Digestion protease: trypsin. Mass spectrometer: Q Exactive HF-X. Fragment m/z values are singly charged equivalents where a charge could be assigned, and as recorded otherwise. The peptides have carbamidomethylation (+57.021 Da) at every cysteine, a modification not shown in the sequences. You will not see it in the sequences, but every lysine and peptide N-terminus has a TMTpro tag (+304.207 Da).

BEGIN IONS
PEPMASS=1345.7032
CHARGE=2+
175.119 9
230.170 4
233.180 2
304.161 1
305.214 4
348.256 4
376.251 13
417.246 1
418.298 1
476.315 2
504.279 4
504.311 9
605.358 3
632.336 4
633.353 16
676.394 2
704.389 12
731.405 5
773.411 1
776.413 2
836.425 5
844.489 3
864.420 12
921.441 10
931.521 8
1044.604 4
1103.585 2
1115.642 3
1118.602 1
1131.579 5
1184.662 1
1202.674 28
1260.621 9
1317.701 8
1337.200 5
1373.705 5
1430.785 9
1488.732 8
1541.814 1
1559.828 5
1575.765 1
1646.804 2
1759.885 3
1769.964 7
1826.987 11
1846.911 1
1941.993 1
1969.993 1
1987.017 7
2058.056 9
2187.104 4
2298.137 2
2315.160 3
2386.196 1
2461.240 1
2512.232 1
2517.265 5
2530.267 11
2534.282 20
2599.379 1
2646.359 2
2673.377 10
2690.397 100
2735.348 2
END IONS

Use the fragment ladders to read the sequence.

Precursor: m/z 1345.7032; charge: 2+; neutral mass: 2689.392 Da.

The y series is read from the C-terminus and starts from water plus a proton (19.018):
y1 175.119: +156.101 = R
y2 304.161: +129.042 = E
y3 417.246: +113.085 = L/I
y4 504.279: +87.033 = S
y5 632.336: +128.057 = Q
y6 731.405: +99.069 = V
y7 844.489: +113.084 = L/I
y8 931.521: +87.032 = S
y9 1044.604: +113.083 = L/I
y10 1115.642: +71.038 = A
y11 1202.674: +87.032 = S
y12 1317.701: +115.027 = D
y13 1430.785: +113.084 = L/I
y14 1559.828: +129.043 = E
y16 1769.964: +210.136 = a gap that fits L/I + P (order open)
y17 1826.987: +57.023 = G
y18 1987.017: +160.030 = C(+57.02)
y19 2058.056: +71.039 = A
y21 2315.160: +257.104 = a gap that fits A + W, or E + Q (order open)
The whole peptide (MH+) lies 375.24 above the last y ion, matching A with the terminal +304.21

b series | from N-terminus | start H+ (1.007):
b1 376.251: +375.244 = A with the terminal +304.21
b2 504.311: +128.060 = Q
b3 633.353: +129.042 = E
b4 704.389: +71.036 = A
b5 864.420: +160.031 = C(+57.02)
b6 921.441: +57.021 = G
b8 1131.579: +210.138 = a gap that fits L/I + P (order open)
b9 1260.621: +129.042 = E
b10 1373.705: +113.084 = L/I
b11 1488.732: +115.027 = D
b12 1575.765: +87.033 = S
b13 1646.804: +71.039 = A
b14 1759.885: +113.081 = L/I
b15 1846.911: +87.026 = S

Combined: AQEACG[210.138]ELDSALSLVQSLER. These steps give only the mass of each gap. I and L are not distinguished.

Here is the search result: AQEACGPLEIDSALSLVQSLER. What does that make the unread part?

210.138: PL, 210.137 by calculation
Peptide mass: 2689.392 Da (calculated).

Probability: 0.99
Ions assigned: 175.119 -> y1, 304.161 -> y2, 305.214 -> whole tag, 348.256 -> a1, 376.251 -> b1, 417.246 -> y3, 476.315 -> a2, 504.279 -> y4, 504.311 -> b2, 605.358 -> a3, 632.336 -> y5, 633.353 -> b3, 676.394 -> a4, 704.389 -> b4, 731.405 -> y6, 836.425 -> a5, 844.489 -> y7, 864.420 -> b5, 921.441 -> b6, 931.521 -> y8, 1044.604 -> y9, 1103.585 -> a8, 1115.642 -> y10, 1131.579 -> b8, 1184.662 -> y11-H2O, 1202.674 -> y11, 1260.621 -> b9, 1317.701 -> y12, 1337.200 -> precursor-NH3++, 1373.705 -> b10, 1430.785 -> y13, 1488.732 -> b11, 1541.814 -> y14-H2O, 1559.828 -> y14, 1575.765 -> b12, 1646.804 -> b13, 1759.885 -> b14, 1769.964 -> y16, 1826.987 -> y17, 1846.911 -> b15, 1941.993 -> b16-H2O, 1969.993 -> y18-NH3, 1987.017 -> y18, 2058.056 -> y19, 2298.137 -> y21-NH3, 2315.160 -> y21, 2690.397 -> precursor